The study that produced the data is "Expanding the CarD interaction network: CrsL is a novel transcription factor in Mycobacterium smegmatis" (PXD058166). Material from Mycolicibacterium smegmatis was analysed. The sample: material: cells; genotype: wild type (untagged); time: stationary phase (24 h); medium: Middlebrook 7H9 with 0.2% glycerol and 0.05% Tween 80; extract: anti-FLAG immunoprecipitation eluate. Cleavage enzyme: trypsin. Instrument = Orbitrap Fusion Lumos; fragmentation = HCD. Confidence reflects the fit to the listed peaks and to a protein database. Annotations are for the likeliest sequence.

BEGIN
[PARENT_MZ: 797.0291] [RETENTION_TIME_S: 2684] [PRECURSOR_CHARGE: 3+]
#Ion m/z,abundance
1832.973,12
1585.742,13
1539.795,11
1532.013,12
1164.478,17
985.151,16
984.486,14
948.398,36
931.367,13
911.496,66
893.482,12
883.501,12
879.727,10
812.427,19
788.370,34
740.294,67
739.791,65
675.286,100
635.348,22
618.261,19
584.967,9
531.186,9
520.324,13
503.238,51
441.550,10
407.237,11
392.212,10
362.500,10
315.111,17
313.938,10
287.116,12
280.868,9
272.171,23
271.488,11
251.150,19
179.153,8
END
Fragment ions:
251.150  b2
272.171  y2
315.111  int PGC(+57.02)
407.237  b4
503.238  y4
520.324  b5
531.186  int PGC(+57.02)SE
618.261  y5
635.348  b6
675.286  y6
739.791  y13++
740.294  y13++ iso1
788.370  y7
883.501  a8
893.482  b8-H2O
911.496  b8
931.367  y8-NH3
948.398  y8
1164.478  y10
Shortlist:
#1 LHVGIDYLPGC(+57.02)SEC(+57.02)LGDAC(+57.02)PR (secure, 99%)
Modifications: carbamidomethylation on C11, carbamidomethylation on C14 and carbamidomethylation on C19 | Elemental formula: C100H157N29O33S3 | Calculated mass: 2388.0661 Da | Error: -0.3 ppm | Matched intensity: 75% | Bond coverage: 12 of 20 | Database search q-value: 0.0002 | Neutral mass: 2388.065 Da | Order not shown by the fragments: L1-H2, V3-G4, Y7-L8, P9-C11, S12-E13, A18-C19, P20-R21